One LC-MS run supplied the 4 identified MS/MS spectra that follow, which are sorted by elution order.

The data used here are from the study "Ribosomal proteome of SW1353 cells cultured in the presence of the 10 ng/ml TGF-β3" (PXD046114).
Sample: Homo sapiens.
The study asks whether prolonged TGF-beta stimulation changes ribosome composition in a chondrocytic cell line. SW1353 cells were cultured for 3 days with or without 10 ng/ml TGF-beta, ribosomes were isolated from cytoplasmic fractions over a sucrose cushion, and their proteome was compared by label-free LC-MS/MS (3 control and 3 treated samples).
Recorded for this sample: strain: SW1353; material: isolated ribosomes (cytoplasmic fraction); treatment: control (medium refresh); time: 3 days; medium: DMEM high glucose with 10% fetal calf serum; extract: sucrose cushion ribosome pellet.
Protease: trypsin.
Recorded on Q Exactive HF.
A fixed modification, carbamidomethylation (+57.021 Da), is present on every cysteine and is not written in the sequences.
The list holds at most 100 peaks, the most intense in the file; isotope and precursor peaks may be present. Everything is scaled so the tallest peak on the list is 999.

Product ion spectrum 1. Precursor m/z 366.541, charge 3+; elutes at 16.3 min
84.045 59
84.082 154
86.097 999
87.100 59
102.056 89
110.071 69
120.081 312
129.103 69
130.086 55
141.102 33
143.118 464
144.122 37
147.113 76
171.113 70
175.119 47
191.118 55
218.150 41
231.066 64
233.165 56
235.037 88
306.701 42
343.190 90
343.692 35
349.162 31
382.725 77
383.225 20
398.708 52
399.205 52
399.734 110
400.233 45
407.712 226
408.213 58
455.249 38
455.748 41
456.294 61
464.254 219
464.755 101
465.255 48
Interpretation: VAELKGHTSR
Confidence: 90%
Intensity explained: 65%
Identified fragments: 84.045 immonium E-18; 84.082 immonium K-17; 86.097 immonium L/I; 87.100 immonium L/I isotope; 102.056 immonium E; 110.071 immonium H; 143.118 a2; 144.122 a2 isotope; 171.113 b2; 175.119 y1; 343.190 y6^2; 343.692 y6^2 isotope; 399.734 y7^2; 400.233 y7^2 isotope; 455.249 y8-18^2; 455.748 y8-18^2 isotope; 464.254 y8^2; 464.755 y8^2 isotope; 465.255 y8^2 2nd isotope

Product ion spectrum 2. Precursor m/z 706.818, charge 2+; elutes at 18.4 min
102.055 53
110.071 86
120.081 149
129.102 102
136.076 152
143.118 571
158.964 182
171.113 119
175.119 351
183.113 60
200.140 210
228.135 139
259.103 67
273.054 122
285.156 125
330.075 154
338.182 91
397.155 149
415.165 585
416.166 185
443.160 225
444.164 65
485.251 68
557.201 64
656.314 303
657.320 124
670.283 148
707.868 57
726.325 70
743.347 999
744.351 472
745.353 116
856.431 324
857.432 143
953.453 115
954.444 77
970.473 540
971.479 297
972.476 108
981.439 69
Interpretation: HSWQMPNGHYR
Confidence: 90%
Intensity explained: 31%
Identified fragments: 110.071 immonium H; 136.076 immonium Y; 175.119 y1; 338.182 y2; 670.283 b5; 726.325 y6-17; 743.347 y6; 744.351 y6 isotope; 745.353 y6 2nd isotope

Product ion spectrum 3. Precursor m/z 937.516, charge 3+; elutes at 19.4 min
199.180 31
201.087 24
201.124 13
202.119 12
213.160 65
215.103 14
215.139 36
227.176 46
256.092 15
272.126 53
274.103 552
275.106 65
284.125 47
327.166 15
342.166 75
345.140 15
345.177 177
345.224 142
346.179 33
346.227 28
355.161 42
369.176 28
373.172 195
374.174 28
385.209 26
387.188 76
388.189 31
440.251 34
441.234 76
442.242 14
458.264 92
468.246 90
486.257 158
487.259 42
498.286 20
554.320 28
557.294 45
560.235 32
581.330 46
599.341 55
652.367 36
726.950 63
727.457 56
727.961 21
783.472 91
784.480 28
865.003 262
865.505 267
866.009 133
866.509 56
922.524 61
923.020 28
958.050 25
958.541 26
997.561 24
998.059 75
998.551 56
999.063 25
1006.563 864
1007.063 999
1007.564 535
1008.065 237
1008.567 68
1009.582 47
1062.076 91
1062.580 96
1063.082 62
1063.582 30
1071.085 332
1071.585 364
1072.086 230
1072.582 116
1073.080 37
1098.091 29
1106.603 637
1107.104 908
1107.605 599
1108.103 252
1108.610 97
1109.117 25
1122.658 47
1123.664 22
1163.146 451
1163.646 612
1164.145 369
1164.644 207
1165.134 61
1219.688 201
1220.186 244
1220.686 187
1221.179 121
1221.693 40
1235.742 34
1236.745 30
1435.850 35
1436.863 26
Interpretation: TGDVLLAEPADFESLLLSRPVLEGLR
Confidence: 90%
Intensity explained: 92%
Identified fragments: 199.180 int(LL-28); 201.087 int(AE); 201.124 int(SL); 213.160 int(VL); 215.103 int(DV); 227.176 int(LL); 256.092 b3-18; 272.126 int(GDV); 274.103 b3; 275.106 b3 isotope; 284.125 int(PAD); 345.177 a4; 345.224 y3; 346.179 a4 isotope; 346.227 y3 isotope; 355.161 b4-18; 369.176 int(AEPA); 373.172 b4; 374.174 b4 isotope; 385.209 int(GDVL); 458.264 a5; 468.246 b5-18; 486.257 b5; 487.259 b5 isotope; 560.235 int(PADFE); 581.330 b6-18; 599.341 b6; 652.367 b7-18; 726.950 y13^2; 727.457 y13^2 isotope; 727.961 y13^2 2nd isotope; 783.472 y7; 784.480 y7 isotope; 865.003 y15^2; 865.505 y15^2 isotope; 866.009 y15^2 2nd isotope; 866.509 y15^2 3rd isotope; 922.524 y16^2; 923.020 y16^2 isotope; 997.561 y18-18^2; 998.059 y18-17^2; 1006.563 y18^2; 1007.063 y18^2 isotope; 1007.564 y18^2 2nd isotope; 1008.065 y18^2 3rd isotope; 1062.076 y19-18^2; 1062.580 y19-18^2 isotope; 1063.082 y19-18^2 2nd isotope; 1063.582 y19-18^2 3rd isotope; 1071.085 y19^2; 1071.585 y19^2 isotope; 1072.086 y19^2 2nd isotope; 1072.582 y19^2 3rd isotope; 1098.091 y20-17^2; 1106.603 y20^2; 1107.104 y20^2 isotope; 1107.605 y20^2 2nd isotope; 1108.103 y20^2 3rd isotope; 1122.658 y10-17; 1123.664 y10-17 isotope; 1163.146 y21^2; 1163.646 y21^2 isotope; 1164.145 y21^2 2nd isotope; 1164.644 y21^2 3rd isotope; 1219.688 y22^2; 1220.186 y22^2 isotope; 1220.686 y22^2 2nd isotope; 1221.179 y22^2 3rd isotope; 1235.742 y11-17; 1236.745 y11-17 isotope

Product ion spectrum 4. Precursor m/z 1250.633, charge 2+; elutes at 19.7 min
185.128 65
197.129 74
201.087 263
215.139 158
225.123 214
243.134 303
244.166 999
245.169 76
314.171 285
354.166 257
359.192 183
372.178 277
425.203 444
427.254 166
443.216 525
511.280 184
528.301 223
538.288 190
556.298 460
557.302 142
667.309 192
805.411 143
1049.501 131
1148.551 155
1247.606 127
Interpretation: ELEALIQNLDNVVEDSM[+15.9949]LVDPK
Confidence: 90%
Intensity explained: 91%
Identified fragments: 185.128 int(AL); 201.087 int(EA); 215.139 a2; 225.123 b2-18; 243.134 b2; 244.166 y2; 245.169 y2 isotope; 314.171 int(LEA); 354.166 b3-18; 359.192 y3; 372.178 b3; 425.203 b4-18; 427.254 int(LEAL); 443.216 b4; 528.301 a5; 538.288 b5-18; 556.298 b5; 557.302 b5 isotope; 805.411 y7; 1148.551 y10; 1247.606 y11